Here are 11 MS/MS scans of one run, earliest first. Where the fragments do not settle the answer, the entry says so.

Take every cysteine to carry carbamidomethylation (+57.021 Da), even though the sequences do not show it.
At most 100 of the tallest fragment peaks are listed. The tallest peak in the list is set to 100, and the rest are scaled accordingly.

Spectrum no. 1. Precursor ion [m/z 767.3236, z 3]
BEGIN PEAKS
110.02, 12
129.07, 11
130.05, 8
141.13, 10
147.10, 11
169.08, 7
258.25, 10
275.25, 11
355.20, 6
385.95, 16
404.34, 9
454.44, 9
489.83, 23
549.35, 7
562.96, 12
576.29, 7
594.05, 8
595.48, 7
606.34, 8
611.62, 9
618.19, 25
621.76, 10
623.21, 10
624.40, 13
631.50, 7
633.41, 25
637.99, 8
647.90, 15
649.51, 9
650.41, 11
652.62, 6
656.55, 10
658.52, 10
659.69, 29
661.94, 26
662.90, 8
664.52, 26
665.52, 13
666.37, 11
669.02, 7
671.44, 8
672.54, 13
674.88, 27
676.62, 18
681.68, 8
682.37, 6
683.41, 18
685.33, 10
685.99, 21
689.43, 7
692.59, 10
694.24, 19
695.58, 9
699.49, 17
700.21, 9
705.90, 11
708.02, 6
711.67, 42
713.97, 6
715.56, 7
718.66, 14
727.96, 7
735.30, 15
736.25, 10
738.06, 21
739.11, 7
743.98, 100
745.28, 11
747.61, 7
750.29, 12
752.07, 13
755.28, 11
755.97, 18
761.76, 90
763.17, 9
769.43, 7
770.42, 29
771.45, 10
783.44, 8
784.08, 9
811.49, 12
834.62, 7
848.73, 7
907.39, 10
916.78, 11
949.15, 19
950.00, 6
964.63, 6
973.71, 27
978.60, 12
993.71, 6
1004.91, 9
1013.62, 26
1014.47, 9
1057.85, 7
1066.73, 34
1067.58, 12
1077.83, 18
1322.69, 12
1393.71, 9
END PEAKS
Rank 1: APGEGGHEAEGGSADAHHGGDEQK
Confidence in the match: confident
Alternative assignments: none found
Modified residues: none
Monoisotopic mass: 2298.9486 Da
Matched intensity: 51%
Bond coverage: 16 of 23
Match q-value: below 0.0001
Protein: Rhoptry neck protein RON6 (RON6, S8GK12)
Precursor neutral mass: 2298.949 Da
Annotation: 743.98 (y23^3) | 761.76 (precursor-18^3) | 711.67 (y22^3) | 1066.73 (y22^2) | 770.42 (y7) | 973.71 (y20^2) | 661.94 (b15^2) | 1013.62 (b22^2) | 633.41 (y6) | 489.83 (y9^2) | 949.15 (b21^2) | 683.41 (y14^2) | 1077.83 (b23^2) | 385.95 (y7^2) | 735.30 (b8) | 978.60 (y9) | 1322.69 (b15) | 110.02 (imm H) | 147.10 (y1) | 275.25 (y2) | 916.78 (y18^2) | 771.45 (y7+i) | 907.39 (y8) | 141.13 (a2) | 258.25 (y2-17) | 692.59 (y21^3) | 1393.71 (b16) | 454.44 (y8^2) | 611.62 (y18^3) | 404.34 (y3) | 649.51 (y20^3) | 606.34 (b7) | 783.44 (y16^2) | 834.62 (b18^2) | 595.48 (b14-18^2) | 169.08 (b2) | 576.29 (y5) | 355.20 (b4)

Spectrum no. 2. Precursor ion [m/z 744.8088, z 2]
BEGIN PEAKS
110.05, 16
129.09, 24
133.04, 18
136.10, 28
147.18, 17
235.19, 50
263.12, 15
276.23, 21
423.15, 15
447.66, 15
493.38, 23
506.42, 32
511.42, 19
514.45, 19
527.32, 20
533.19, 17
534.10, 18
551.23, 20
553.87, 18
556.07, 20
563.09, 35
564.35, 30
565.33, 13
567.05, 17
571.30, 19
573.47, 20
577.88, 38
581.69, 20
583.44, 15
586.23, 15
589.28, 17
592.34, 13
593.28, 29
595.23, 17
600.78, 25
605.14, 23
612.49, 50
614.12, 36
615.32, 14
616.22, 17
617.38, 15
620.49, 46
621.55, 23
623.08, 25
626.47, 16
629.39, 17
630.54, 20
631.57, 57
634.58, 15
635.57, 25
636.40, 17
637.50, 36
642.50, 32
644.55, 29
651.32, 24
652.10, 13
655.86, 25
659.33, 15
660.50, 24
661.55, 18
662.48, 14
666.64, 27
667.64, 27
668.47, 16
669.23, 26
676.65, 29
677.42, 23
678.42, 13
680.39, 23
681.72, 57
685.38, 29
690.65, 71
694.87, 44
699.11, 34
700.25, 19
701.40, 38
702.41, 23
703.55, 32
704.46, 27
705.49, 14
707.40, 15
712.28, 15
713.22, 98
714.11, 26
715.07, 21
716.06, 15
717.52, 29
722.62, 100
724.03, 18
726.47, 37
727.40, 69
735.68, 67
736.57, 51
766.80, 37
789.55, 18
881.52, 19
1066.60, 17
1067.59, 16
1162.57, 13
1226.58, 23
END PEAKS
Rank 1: YVCGQSNEQM[Oxidation]EK
Confidence in the match: confident
Alternative assignments: none found
Modified residues: oxidation on M10
Monoisotopic mass: 1487.6021 Da
Matched intensity: 14%
Bond coverage: 6 of 11
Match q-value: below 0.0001
Protein: 6-phosphogluconate dehydrogenase, decarboxylating (TGRH88_057570, A0A7J6JTS2)
Precursor neutral mass: 1487.603 Da
Annotation: 735.68 (precursor-18^2) | 235.19 (a2) | 614.12 (y10^2) | 129.09 (y1-18) | 680.39 (y5) | 1226.58 (y10) | 276.23 (y2) | 551.23 (y4) | 881.52 (y7) | 147.18 (y1) | 1066.60 (y9 or b9) | 533.19 (y4-18) | 423.15 (y3 or b3) | 263.12 (b2)

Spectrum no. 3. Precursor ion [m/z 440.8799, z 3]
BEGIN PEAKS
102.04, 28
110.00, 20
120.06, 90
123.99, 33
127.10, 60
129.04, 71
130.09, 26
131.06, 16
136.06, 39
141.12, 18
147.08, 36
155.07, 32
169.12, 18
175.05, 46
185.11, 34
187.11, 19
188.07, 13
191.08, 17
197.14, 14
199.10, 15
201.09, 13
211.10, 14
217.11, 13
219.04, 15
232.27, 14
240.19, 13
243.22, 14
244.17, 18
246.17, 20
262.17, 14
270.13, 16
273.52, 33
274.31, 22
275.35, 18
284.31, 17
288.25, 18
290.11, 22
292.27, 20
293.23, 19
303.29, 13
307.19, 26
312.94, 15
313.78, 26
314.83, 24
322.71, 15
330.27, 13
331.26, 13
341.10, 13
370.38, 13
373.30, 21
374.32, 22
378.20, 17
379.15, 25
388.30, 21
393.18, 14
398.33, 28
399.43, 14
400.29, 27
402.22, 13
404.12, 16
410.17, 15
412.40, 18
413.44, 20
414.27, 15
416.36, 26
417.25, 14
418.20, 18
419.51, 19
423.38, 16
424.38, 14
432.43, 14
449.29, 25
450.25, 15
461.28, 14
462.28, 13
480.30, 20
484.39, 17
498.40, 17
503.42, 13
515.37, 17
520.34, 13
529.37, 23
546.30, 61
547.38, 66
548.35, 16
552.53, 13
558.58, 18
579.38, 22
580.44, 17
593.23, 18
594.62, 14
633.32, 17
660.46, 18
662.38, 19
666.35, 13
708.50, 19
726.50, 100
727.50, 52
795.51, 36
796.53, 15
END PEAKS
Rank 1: GM[Oxidation]SSFSEYKLR
Confidence in the match: confident
Alternative assignments: none found
Modified residues: oxidation on M2
Monoisotopic mass: 1319.6180 Da
Matched intensity: 19%
Bond coverage: 8 of 10
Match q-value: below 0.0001
Protein: EF hand domain-containing protein (TGME49_227800, S8GFP6)
Precursor neutral mass: 1319.618 Da
Annotation: 120.06 (imm F) | 175.05 (y1) | 136.06 (imm Y) | 795.51 (y6) | 398.33 (y6^2 or y3-18) | 307.19 (b6^2) | 416.36 (y3) | 379.15 (b4) | 579.38 (y4) | 292.27 (b3) | 708.50 (y5) | 288.25 (y2) | 515.37 (y8^2) | 796.53 (y6+i)

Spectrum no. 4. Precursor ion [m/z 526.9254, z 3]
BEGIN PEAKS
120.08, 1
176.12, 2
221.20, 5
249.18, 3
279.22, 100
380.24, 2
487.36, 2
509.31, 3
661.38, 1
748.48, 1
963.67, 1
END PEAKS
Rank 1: [Acetyl]-AASSSAVSGASSSPGSVK
Confidence in the match: tentative
Alternative assignments: none found
Precursor neutral mass: 1577.754 Da
Annotation: 487.36 (y5) | 748.48 (y8) | 963.67 (y11) | 661.38 (y7)

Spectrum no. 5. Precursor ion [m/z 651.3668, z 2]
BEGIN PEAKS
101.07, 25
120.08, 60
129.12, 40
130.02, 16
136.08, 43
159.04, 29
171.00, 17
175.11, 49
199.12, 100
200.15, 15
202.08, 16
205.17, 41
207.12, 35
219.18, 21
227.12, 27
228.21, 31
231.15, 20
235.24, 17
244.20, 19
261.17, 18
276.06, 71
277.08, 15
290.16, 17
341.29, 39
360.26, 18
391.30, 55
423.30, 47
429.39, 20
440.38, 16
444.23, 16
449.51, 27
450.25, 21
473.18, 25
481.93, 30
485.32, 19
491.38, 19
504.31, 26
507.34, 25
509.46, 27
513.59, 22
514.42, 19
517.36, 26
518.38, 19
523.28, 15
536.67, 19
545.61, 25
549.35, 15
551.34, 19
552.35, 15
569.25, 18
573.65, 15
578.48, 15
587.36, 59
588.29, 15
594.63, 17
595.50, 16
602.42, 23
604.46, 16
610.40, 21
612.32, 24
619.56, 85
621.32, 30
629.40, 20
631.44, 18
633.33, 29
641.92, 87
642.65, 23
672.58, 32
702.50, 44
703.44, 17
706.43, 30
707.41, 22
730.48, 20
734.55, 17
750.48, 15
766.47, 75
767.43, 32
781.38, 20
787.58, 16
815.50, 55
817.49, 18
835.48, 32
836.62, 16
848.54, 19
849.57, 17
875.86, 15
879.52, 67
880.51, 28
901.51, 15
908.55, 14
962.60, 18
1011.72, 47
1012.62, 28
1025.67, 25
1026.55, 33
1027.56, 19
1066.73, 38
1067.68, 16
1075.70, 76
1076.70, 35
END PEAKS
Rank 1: LIGGLNINM[Oxidation]VNK
Confidence in the match: fairly confident
Alternative assignments: none found
Modified residues: oxidation on M9
Monoisotopic mass: 1300.7173 Da
Matched intensity: 17%
Bond coverage: 8 of 11
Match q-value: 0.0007
Protein: Ycf24 family protein, putative (TGME49_300650, S8ETV8)
Precursor neutral mass: 1300.719 Da
Annotation: 199.12 (a2) | 1075.70 (y10) | 129.12 (y1-18) | 341.29 (b4) | 1076.70 (y10+i) | 621.32 (y5) | 227.12 (b2) | 507.34 (y4) | 642.65 (precursor-18^2) | 551.34 (b6-17) | 848.54 (y7) | 261.17 (y2) | 360.26 (y3) | 734.55 (y6)

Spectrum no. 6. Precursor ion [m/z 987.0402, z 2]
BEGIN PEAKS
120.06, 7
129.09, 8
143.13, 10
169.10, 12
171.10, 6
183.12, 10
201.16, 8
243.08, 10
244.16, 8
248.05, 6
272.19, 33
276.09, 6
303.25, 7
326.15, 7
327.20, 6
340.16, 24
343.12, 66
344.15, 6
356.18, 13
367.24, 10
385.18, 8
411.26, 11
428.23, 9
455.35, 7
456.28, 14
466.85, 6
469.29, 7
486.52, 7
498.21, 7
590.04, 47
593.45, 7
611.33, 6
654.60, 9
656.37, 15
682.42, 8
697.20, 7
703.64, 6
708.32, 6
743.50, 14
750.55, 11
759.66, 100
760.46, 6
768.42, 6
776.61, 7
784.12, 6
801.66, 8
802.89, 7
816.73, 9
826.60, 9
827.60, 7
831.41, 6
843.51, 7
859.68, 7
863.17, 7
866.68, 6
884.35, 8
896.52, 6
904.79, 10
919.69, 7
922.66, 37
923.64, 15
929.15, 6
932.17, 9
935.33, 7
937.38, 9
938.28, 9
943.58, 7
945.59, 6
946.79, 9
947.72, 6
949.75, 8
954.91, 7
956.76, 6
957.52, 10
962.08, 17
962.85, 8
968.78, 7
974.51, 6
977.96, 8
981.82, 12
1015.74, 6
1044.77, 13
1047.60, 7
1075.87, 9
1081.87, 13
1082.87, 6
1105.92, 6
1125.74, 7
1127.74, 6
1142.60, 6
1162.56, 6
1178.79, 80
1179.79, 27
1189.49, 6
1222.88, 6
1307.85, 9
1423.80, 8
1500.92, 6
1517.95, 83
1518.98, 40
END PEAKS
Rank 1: AAEAIPLEPPKLSPPGETR
Confidence in the match: confident
Alternative assignments: none found
Modified residues: none
Monoisotopic mass: 1972.0629 Da
Matched intensity: 47%
Bond coverage: 10 of 18
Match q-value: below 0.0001
Protein: Uncharacterized protein (TGME49_238380, A0A125YKM9)
Precursor neutral mass: 1972.066 Da
Annotation: 759.66 (y14^2) | 1517.95 (y14) | 1178.79 (y11) | 343.12 (b4) | 590.04 (y11^2) | 1518.98 (y14+i) | 272.19 (b3) | 1179.79 (y11+i) | 656.37 (y6) | 743.50 (y7) | 456.28 (b5) | 1081.87 (y10) | 750.55 (y14-18^2) | 143.13 (b2) | 654.60 (y12^2) | 428.23 (a5) | 1307.85 (y12) | 276.09 (y2) | 1082.87 (y10+i) | 1500.92 (y14-17)

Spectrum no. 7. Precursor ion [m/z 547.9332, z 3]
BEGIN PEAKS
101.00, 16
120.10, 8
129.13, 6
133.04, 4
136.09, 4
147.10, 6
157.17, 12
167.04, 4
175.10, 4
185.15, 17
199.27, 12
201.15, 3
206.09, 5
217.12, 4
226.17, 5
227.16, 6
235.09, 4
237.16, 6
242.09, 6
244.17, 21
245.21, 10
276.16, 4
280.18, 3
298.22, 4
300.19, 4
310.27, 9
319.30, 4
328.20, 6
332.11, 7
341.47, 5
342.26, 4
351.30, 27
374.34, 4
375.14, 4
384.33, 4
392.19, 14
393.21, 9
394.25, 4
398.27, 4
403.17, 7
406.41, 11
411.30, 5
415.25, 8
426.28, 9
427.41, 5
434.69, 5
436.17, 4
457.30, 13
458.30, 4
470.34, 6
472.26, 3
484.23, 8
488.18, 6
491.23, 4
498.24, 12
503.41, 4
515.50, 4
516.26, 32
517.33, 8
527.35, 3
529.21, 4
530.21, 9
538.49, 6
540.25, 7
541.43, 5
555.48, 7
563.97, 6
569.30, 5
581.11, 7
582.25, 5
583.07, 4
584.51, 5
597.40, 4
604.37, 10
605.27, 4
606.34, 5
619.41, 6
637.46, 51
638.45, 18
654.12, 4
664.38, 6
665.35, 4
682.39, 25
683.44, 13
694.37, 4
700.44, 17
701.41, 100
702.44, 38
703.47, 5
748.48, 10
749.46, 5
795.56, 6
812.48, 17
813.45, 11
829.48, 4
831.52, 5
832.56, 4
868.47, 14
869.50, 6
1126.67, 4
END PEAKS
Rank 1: LADDTPSLQPFM[Oxidation]YK
Confidence in the match: confident
Alternative assignments: none found
Modified residues: oxidation on M12
Monoisotopic mass: 1640.7756 Da
Matched intensity: 43%
Bond coverage: 11 of 13
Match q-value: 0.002
Protein: Transmembrane protein (TGME49_229920, A0A125YS26)
Precursor neutral mass: 1640.778 Da
Annotation: 701.41 (y5) | 702.44 (y5+i) | 516.26 (b5) | 682.39 (b7-18) | 700.44 (b7) | 812.48 (y6-17) | 185.15 (b2) | 457.30 (y3) | 683.44 (b7-18+i) | 157.17 (a2) | 498.24 (b5-18) | 748.48 (b13^2) | 604.37 (y4) | 310.27 (y2) | 517.33 (b5+i) | 120.10 (imm F) | 415.25 (b4) | 563.97 (y9^2) | 129.13 (y1-18) | 147.10 (y1) | 458.30 (y3+i) | 136.09 (imm Y) | 829.48 (y6) | 1126.67 (y9) | 300.19 (b3) | 605.27 (y4+i)

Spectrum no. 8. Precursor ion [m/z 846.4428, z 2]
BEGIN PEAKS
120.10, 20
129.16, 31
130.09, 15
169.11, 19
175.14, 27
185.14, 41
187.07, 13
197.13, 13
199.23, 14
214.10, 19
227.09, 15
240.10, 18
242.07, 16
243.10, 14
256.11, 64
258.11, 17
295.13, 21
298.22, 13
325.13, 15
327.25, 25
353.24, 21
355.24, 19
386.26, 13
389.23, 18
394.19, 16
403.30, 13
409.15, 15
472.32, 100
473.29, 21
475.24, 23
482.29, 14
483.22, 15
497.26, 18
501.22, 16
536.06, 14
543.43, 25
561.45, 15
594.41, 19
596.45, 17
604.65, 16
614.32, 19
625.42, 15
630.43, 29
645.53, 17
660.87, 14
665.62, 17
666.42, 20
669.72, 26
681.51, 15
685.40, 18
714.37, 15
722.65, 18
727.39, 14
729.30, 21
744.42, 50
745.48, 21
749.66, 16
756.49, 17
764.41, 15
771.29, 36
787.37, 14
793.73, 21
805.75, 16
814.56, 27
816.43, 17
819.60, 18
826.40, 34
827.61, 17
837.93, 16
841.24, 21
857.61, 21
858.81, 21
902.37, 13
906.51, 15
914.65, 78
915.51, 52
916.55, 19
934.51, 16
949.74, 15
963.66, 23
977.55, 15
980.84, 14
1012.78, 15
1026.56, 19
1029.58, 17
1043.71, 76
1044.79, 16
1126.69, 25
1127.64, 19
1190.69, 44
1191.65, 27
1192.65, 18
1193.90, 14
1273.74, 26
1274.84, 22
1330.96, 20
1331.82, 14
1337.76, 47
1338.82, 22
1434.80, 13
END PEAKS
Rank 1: IAAVFM[Oxidation]EGLNSAPLSR
Confidence in the match: confident
Alternative assignments: none found
Modified residues: oxidation on M6
Monoisotopic mass: 1690.8712 Da
Matched intensity: 38%
Bond coverage: 12 of 15
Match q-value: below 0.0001
Protein: Uncharacterized protein (TGME49_289540, S8EZZ7)
Precursor neutral mass: 1690.871 Da
Annotation: 472.32 (y4) | 914.65 (y9) | 1043.71 (y10) | 256.11 (b3) | 915.51 (y9+i) | 744.42 (y7) | 1337.76 (y12) | 1190.69 (y11) | 185.14 (b2) | 630.43 (y6) | 175.14 (y1) | 1191.65 (y11+i) | 543.43 (y5) | 327.25 (a4) | 1338.82 (y12+i) | 857.61 (y8) | 745.48 (y7+i) | 473.29 (y4+i) | 120.10 (imm F) | 355.24 (b4) | 1026.56 (y10-17) | 1044.79 (y10+i) | 727.39 (y7-17)

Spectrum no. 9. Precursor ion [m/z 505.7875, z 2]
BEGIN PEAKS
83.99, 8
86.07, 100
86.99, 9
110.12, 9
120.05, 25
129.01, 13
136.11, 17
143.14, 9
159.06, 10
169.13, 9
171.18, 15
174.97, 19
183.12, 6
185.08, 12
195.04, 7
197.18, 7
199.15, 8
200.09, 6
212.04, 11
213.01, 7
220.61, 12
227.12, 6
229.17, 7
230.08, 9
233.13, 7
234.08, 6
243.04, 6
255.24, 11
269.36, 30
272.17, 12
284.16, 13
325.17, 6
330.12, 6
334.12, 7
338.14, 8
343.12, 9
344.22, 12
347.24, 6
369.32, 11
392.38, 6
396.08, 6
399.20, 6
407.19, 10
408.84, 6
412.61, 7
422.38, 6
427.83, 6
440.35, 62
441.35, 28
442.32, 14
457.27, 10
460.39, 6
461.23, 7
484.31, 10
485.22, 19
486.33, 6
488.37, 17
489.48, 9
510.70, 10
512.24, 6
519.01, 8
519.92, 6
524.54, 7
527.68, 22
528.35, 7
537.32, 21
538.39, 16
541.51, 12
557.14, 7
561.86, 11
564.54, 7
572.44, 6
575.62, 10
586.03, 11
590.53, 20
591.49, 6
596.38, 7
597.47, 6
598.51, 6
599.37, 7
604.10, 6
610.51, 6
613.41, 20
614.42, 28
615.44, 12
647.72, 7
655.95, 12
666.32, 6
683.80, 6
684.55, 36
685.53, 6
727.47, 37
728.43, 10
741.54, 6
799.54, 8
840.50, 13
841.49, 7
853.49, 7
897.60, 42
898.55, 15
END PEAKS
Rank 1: IGLLEFYR
Confidence in the match: confident
Alternative assignments: none found
Modified residues: none
Monoisotopic mass: 1009.5597 Da
Matched intensity: 29%
Bond coverage: 7 of 7
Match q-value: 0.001
Protein: RNA-editing substrate-binding complex 6 protein domain-containing protein (TGME49_271240, S8EYI7)
Precursor neutral mass: 1009.560 Da
Annotation: 440.35 (y7-18^2) | 897.60 (y7) | 727.47 (y5) | 614.42 (y4) | 120.05 (imm F) | 485.22 (y3) | 174.97 (y1) | 136.11 (imm Y) | 898.55 (y7+i) | 171.18 (b2) | 840.50 (y6) | 284.16 (b3) | 615.44 (y4+i) | 728.43 (y5+i) | 143.14 (a2) | 338.14 (y2) | 841.49 (y6+i) | 596.38 (y4-18) | 486.33 (y3+i)

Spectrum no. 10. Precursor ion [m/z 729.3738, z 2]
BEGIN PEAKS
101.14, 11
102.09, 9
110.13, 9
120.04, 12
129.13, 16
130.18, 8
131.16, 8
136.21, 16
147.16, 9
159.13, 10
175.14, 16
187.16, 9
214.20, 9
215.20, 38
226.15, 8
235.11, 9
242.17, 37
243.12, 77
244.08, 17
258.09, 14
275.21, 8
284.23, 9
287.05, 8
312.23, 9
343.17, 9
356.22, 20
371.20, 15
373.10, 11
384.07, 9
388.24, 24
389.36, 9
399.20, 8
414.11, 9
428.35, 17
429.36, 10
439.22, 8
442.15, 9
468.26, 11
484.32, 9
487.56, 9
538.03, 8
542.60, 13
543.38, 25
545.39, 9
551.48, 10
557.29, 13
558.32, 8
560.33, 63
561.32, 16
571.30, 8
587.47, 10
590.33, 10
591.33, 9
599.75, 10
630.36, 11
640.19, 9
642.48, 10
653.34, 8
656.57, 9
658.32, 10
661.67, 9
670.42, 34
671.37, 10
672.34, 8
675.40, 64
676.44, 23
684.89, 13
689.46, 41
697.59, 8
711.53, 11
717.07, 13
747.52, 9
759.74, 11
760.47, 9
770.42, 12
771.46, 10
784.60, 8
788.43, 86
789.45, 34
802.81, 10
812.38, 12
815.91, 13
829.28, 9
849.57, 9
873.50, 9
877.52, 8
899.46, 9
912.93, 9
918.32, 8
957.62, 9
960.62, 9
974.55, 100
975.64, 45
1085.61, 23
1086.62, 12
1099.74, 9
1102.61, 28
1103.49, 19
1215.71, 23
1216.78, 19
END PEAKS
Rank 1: LELQWLDGDNVR
Confidence in the match: confident
Alternative assignments: none found
Modified residues: none
Monoisotopic mass: 1456.7310 Da
Matched intensity: 49%
Bond coverage: 8 of 11
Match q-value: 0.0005
Protein: Non-specific serine/threonine protein kinase (TGME49_313900, S8GBZ5)
Precursor neutral mass: 1456.733 Da
Annotation: 974.55 (y8) | 788.43 (y7) | 243.12 (b2) | 675.40 (y6) | 560.33 (y5) | 975.64 (y8+i) | 215.20 (a2) | 789.45 (y7+i) | 670.42 (b5) | 1102.61 (y9) | 388.24 (y3) | 1215.71 (y10) | 676.44 (y6+i) | 356.22 (b3) | 1216.78 (y10+i) | 1103.49 (y9+i) | 561.32 (y5+i) | 175.14 (y1) | 371.20 (y3-17) | 770.42 (y7-18) | 658.32 (y6-17) | 159.13 (imm W) | 671.37 (b5+i) | 484.32 (b4) | 653.34 (b5-17)

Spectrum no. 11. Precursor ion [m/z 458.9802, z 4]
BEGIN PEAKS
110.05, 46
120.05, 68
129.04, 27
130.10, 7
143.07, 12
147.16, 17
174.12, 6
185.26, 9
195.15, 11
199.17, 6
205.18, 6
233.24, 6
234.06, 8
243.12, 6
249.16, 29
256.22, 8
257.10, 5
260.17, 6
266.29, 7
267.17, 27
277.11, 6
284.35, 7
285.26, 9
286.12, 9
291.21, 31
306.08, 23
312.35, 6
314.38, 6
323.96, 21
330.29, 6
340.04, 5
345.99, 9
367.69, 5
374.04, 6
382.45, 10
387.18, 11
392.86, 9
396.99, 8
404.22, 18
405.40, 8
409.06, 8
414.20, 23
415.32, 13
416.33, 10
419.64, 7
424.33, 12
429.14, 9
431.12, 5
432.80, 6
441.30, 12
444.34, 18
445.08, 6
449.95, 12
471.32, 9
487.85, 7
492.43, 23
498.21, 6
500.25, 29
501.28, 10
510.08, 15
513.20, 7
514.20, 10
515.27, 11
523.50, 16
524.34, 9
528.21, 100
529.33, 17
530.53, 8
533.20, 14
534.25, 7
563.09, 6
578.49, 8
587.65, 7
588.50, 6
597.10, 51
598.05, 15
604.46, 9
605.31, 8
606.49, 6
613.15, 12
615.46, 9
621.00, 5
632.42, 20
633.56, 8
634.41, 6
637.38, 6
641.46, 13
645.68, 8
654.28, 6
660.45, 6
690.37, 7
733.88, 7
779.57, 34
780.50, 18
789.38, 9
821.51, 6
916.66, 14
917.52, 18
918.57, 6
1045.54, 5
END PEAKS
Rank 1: HEGFGLFEHFVELGSK
Confidence in the match: confident
Alternative assignments: none found
Modified residues: none
Monoisotopic mass: 1831.8893 Da
Matched intensity: 47%
Bond coverage: 12 of 15
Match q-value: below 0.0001
Protein: Apicomplexan specific, related protein (TGME49_219500, S8FZF3)
Precursor neutral mass: 1831.892 Da
Annotation: 528.21 (b5 or b9^2) | 120.05 (imm F) | 597.10 (y10^2) | 110.05 (imm H) | 779.57 (y7) | 291.21 (y3) | 249.16 (b2-18) | 267.17 (b2) | 306.08 (b3-18) | 632.42 (y6) | 917.52 (b8) | 780.50 (y7+i) | 404.22 (y4) | 147.16 (y1) | 523.50 (y9^2) | 533.20 (y5) | 916.66 (y8) | 641.46 (b6) | 387.18 (y4-17) | 615.46 (y6-17) | 471.32 (b4) | 633.56 (y6+i) | 234.06 (y2) | 918.57 (b8+i) | 1045.54 (y9)

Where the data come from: The material is from Toxoplasma gondii. The protein sample was treated with trypsin for digestion. Tandem mass spectra were obtained on Orbitrap Eclipse. Fragment tolerance: 0.5 m/z.